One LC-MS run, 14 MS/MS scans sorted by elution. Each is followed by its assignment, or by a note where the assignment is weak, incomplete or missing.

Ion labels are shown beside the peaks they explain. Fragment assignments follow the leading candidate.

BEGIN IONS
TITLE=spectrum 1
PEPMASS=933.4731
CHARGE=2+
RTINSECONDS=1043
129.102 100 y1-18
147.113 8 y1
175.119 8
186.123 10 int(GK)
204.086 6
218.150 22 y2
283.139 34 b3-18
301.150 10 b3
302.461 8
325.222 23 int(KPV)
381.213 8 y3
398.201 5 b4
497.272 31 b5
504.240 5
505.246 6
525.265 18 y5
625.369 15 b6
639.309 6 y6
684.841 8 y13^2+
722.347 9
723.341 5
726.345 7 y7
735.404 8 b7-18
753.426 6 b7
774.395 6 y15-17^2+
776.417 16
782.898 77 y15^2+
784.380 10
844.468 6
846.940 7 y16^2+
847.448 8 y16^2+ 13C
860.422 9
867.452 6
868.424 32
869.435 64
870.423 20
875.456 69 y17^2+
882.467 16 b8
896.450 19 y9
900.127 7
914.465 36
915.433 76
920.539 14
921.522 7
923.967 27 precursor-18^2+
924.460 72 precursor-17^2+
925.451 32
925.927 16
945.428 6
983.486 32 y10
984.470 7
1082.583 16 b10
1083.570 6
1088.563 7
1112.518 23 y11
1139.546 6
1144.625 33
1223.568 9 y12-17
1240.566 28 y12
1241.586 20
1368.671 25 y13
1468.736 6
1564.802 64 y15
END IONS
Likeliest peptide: DGKPVKQESLGSNGSYAK selected as M+1 - 0.99
Formula: C79H129N23O29
Backbone bonds with an ion: 16 of 17
Observed mass: 1864.932 Da (M+1 peak)

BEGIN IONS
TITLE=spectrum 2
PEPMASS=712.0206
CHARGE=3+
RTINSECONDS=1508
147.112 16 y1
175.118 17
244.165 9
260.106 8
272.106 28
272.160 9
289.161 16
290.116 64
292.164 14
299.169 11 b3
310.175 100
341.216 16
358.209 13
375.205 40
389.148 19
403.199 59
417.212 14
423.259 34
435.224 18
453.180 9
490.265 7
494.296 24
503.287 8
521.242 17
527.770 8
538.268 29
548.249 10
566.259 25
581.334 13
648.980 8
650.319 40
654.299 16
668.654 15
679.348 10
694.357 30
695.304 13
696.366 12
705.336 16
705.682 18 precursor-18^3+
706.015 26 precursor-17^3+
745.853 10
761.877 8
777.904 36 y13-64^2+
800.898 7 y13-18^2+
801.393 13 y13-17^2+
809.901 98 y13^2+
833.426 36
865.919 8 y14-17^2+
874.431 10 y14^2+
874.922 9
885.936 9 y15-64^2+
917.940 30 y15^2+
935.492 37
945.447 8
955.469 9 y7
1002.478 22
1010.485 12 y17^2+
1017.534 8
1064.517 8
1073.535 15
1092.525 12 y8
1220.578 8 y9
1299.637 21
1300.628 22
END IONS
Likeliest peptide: LGQSEPTSLQHNM(ox)EVYRK selected as M+1 - 0.80; alternatively anything else - 0.20
Observed mass: 2133.040 Da (M+1 peak)

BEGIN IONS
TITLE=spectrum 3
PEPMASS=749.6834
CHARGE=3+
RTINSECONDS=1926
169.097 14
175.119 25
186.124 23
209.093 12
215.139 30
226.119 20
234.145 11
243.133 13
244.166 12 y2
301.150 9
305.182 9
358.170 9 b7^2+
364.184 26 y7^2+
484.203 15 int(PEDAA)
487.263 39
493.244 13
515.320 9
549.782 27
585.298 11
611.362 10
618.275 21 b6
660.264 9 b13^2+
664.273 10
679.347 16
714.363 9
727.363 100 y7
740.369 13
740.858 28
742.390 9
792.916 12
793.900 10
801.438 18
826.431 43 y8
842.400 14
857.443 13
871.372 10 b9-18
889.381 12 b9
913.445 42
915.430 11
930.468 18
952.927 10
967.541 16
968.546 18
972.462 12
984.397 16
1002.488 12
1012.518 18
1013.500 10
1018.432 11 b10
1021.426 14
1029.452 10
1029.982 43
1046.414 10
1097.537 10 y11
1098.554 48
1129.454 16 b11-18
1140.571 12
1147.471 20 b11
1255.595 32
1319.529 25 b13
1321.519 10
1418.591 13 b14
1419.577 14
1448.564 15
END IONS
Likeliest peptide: KADESSPSSEEDGVVPEDAAPK selected as M+3 - 0.90
Formula: C92H146N24O41
Backbone bonds with an ion: 9 of 21
Observed mass: 2246.028 Da (M+3 peak)

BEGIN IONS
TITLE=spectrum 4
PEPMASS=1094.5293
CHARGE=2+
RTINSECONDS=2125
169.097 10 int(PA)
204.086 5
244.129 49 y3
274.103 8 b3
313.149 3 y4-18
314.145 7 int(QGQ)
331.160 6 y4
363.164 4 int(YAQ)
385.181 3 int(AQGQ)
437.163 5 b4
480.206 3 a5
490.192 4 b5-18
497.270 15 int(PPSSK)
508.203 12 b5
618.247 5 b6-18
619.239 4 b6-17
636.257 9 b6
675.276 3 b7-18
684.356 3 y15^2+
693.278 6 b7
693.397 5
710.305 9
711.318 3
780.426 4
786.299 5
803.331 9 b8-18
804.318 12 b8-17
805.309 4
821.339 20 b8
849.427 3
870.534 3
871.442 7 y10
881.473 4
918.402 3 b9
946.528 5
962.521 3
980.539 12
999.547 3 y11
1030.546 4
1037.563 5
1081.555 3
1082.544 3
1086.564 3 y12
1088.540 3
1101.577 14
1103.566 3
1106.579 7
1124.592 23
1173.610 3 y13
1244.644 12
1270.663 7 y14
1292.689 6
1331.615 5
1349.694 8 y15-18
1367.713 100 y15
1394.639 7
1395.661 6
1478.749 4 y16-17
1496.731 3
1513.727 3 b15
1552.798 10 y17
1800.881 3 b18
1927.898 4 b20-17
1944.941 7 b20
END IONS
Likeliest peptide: SGEYAQGQPPSSKPVSTVGSPAG - 0.99
Formula: C93H146N26O35
Backbone bonds with an ion: 15 of 22
Protein match: MARVEL domain-containing protein (100117721, A0A7M7LJ34)
Position in protein: 156-178
Observed mass: 2187.044 Da

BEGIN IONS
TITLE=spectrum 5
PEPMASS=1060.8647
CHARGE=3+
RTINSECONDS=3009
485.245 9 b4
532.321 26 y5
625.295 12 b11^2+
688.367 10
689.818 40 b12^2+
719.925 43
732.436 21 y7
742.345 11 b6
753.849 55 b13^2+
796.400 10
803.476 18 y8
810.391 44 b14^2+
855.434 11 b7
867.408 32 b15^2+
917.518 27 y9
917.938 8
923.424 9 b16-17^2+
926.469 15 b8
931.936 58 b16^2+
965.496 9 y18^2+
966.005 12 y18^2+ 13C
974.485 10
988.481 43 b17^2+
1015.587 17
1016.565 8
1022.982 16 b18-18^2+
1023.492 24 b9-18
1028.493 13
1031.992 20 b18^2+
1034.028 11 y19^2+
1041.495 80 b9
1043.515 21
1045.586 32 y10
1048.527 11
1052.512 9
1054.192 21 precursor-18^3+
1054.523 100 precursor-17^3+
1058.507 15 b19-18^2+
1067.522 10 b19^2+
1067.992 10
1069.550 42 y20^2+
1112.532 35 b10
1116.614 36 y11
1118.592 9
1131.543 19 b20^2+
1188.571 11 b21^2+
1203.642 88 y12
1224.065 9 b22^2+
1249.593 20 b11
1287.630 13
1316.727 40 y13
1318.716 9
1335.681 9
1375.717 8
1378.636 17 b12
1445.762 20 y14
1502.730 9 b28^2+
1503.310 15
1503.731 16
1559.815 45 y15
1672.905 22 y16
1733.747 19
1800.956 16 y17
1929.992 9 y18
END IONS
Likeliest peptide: RQAEQELADAHEQLNELSAQNASISAAKR selected as M+2 - 0.99
Formula: C130H216N44O49
Backbone bonds with an ion: 20 of 28
Observed mass: 3179.572 Da (M+2 peak)

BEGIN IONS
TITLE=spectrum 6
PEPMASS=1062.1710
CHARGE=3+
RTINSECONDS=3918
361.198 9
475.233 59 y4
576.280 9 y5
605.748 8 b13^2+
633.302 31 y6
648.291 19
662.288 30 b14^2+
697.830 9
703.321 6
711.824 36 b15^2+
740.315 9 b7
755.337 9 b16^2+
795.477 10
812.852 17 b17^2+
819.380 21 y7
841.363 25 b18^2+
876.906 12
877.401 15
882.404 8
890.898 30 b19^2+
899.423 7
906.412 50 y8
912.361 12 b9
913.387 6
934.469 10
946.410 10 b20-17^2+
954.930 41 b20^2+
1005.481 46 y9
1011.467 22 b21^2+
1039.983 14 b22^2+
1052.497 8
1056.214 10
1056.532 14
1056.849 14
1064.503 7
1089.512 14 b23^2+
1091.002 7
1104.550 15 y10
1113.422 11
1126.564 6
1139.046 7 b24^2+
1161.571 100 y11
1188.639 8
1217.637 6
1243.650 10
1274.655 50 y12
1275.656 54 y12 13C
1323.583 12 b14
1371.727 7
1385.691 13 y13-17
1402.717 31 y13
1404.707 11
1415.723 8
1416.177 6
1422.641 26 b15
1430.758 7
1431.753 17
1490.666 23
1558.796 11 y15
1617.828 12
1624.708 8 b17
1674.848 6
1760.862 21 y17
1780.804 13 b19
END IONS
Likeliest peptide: KGEGAC(cam)HGDSGGPLVSDGVQIGVVSWGTPC(cam)AK selected as M+2 - 0.99
Formula: C134H212N40O46S2
Backbone bonds with an ion: 18 of 31
Observed mass: 3183.491 Da (M+2 peak)

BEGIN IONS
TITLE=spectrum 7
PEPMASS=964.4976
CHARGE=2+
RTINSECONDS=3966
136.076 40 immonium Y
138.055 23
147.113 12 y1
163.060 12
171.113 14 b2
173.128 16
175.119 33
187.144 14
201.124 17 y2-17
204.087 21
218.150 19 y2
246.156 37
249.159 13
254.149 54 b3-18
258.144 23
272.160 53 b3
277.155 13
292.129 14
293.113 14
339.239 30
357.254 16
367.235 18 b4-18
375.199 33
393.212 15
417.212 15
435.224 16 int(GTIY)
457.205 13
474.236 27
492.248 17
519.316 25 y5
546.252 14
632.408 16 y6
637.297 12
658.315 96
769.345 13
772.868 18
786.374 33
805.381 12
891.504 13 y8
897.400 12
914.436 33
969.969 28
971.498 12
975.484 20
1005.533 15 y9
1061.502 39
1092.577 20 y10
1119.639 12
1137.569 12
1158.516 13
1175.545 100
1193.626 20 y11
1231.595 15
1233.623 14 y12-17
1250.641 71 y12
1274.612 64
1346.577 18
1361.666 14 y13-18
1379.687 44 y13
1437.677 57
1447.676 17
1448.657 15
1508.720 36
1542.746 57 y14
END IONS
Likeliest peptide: IGTIYEGTSNMQLSTIAK selected as M+1 - 0.99
Formula: C83H139N21O29S
Backbone bonds with an ion: 13 of 17
Protein match: Short/branched chain specific acyl-CoA dehydrogenase, mitochondrial (A0A7M7G5K5)
Position in protein: 392-409
Observed mass: 1926.981 Da (M+1 peak)

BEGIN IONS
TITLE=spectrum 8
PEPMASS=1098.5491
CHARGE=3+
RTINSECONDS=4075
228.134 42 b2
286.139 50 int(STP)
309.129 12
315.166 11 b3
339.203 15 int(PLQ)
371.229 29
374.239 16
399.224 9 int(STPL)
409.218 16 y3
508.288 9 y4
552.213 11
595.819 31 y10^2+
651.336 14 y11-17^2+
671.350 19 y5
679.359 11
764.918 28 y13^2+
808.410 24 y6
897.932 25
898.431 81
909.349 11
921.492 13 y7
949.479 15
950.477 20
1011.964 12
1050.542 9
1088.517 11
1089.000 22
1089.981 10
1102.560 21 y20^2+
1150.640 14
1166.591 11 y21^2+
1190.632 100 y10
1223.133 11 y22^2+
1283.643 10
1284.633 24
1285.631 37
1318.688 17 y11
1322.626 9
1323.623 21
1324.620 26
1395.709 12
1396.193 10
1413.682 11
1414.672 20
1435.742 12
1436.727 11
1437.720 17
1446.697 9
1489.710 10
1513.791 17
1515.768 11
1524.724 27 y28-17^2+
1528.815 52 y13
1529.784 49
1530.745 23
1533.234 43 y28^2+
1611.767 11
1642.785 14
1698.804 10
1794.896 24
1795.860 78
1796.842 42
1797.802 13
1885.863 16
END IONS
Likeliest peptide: VQSSTDTELQSQQSGSTPLQPTALHYVSFR selected as M+1 - 0.90
Formula: C141H222N40O51
Backbone bonds with an ion: 13 of 29
Protein match: WD repeat-containing protein 37 (A0A7M7T7H9)
Position in protein: 25-54
Observed mass: 3292.625 Da (M+1 peak)

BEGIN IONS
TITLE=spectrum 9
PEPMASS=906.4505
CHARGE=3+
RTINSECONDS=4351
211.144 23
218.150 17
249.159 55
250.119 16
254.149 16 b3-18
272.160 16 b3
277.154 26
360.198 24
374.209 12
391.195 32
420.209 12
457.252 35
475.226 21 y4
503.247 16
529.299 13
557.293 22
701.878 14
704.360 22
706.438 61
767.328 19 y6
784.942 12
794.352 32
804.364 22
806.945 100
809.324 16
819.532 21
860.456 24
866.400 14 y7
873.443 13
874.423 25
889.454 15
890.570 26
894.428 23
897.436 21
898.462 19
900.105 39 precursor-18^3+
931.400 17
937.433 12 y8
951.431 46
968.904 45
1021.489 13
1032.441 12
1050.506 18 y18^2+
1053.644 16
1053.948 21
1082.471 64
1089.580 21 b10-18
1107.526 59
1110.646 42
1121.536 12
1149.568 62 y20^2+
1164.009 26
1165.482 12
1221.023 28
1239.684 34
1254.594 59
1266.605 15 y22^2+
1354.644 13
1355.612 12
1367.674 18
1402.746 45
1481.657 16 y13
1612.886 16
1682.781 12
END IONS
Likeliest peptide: IASFPTITLYKAETNEAVEYNGER selected as M+1 - 0.90
Formula: C121H186N30O41
Backbone bonds with an ion: 9 of 23
Protein match: Protein disulfide-isomerase (100121753, A0A7M7G6G1)
Position in protein: 436-459
Observed mass: 2716.330 Da (M+1 peak)

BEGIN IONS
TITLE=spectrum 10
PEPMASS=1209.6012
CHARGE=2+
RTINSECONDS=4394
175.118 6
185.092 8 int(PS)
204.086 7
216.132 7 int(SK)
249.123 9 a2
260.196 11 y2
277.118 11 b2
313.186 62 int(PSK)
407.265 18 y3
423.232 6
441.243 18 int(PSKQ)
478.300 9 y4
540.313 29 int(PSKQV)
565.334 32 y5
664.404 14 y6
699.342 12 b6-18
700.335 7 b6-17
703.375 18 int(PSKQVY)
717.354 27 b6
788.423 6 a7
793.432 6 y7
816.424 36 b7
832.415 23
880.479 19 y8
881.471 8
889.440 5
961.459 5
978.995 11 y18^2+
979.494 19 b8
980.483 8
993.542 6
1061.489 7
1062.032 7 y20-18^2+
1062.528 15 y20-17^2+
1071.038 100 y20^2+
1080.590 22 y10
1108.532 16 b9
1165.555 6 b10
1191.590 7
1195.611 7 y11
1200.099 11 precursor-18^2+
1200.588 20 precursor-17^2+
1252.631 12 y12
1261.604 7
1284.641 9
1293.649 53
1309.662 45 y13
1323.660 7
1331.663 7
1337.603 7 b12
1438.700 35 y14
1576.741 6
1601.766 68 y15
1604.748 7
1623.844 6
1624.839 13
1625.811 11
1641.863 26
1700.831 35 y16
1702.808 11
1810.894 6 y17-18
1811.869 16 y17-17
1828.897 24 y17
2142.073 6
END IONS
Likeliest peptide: FEPSKQVYEGGDSISEVSAFIK selected as M+1 - 0.99
Formula: C109H165N25O37
Backbone bonds with an ion: 17 of 21
Protein match: Protein disulfide-isomerase (A0A7M7G183)
Position in protein: 214-235
Observed mass: 2417.188 Da (M+1 peak)

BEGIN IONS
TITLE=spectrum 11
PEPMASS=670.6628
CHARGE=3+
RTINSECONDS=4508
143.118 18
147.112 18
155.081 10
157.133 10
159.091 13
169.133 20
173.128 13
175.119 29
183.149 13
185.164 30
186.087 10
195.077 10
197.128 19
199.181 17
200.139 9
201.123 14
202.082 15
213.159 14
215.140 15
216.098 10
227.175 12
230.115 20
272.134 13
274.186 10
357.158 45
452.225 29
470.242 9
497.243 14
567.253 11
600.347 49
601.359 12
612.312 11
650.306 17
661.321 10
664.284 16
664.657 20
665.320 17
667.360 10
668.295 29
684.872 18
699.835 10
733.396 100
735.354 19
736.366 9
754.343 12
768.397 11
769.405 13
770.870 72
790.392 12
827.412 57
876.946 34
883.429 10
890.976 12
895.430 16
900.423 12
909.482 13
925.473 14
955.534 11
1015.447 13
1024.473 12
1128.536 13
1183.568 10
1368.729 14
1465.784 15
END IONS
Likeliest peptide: no peptide assigned
Observed mass: 2008.967 Da

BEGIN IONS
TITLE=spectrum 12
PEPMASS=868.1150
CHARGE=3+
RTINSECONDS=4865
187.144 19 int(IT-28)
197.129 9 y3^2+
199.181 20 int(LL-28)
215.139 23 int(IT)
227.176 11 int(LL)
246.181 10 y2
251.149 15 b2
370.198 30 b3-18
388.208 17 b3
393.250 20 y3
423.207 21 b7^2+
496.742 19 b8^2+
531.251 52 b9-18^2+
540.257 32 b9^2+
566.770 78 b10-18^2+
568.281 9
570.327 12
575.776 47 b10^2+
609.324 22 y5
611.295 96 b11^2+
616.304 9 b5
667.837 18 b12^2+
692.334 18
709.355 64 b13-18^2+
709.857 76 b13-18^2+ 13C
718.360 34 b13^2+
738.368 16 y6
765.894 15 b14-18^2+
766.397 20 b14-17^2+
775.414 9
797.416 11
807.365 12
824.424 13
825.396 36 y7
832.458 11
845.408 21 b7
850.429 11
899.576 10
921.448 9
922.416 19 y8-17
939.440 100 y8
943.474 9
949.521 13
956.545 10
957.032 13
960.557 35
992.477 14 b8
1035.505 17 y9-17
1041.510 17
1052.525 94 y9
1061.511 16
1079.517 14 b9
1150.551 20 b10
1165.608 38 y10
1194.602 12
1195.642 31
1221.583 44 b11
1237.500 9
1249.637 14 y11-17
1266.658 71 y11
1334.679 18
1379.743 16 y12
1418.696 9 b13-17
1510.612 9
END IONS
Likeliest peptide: HIHPMTQFSAAITLLNSESEFVK selected as M+2 - 0.99
Formula: C117H182N30O35S
Backbone bonds with an ion: 17 of 22
Observed mass: 2601.323 Da (M+2 peak)

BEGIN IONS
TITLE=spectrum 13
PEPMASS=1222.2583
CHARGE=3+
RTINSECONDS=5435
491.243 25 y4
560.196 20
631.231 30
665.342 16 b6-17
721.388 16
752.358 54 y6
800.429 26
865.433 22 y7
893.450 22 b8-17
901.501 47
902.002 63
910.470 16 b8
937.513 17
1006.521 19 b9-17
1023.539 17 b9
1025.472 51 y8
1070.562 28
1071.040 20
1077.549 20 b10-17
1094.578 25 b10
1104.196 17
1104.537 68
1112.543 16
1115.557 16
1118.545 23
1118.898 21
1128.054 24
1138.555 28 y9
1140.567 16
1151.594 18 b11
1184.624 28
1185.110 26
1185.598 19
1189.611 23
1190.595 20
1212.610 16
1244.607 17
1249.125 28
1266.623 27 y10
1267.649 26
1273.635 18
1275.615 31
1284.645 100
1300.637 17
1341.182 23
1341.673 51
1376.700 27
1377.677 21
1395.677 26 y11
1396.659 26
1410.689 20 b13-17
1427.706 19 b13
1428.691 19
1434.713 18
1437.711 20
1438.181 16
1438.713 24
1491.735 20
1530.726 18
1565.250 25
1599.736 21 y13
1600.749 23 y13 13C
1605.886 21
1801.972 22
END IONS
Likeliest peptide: QHFIGVLDIAGFEIFDFN(deam)GFEQLC(cam)INFTNEK selected as M+1 - 0.60; alternatively QHFIGVLDIAGFEIFDFNGFEQLC(cam)INFTNEK selected as M+2 - 0.30
A deamidated peptide is hard to tell from a heavier isotope of the unmodified one.
Observed mass: 3663.753 Da (M+1 peak)

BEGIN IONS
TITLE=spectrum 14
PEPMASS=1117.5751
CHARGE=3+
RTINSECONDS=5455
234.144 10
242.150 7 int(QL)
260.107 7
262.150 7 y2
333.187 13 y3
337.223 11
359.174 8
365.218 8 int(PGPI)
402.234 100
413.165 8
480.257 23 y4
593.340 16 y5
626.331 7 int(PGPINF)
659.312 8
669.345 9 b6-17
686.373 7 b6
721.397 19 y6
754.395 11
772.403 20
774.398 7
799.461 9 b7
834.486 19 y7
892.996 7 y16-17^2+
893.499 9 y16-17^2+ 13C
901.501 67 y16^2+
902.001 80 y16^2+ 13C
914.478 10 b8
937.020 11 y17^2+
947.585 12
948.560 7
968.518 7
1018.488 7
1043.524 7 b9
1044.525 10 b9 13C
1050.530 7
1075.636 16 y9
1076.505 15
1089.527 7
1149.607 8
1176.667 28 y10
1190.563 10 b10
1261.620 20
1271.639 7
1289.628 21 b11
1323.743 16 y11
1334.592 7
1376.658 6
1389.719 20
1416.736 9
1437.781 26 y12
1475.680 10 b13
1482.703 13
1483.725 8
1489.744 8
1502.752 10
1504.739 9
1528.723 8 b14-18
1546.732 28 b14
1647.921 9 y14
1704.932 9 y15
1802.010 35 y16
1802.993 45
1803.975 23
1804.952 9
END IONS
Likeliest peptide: LVTDKELDEM(ox)VGEAPGPINFTQLLQLFASR selected as M+3 - 0.99
Formula: C149H239N37O48S
Backbone bonds with an ion: 20 of 29
Protein match: EF-hand domain-containing protein (100115182, K7IPE2)
Position in protein: 108-137
Observed mass: 3349.703 Da (M+3 peak)

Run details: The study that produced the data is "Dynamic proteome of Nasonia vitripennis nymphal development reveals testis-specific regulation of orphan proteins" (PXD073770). The origin of the sample is Nasonia vitripennis. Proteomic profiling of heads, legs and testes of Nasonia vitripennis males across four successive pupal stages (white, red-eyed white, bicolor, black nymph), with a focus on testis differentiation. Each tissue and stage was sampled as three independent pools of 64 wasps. The sample was digested using trypsin. The instrument in this experiment was Q Exactive HF.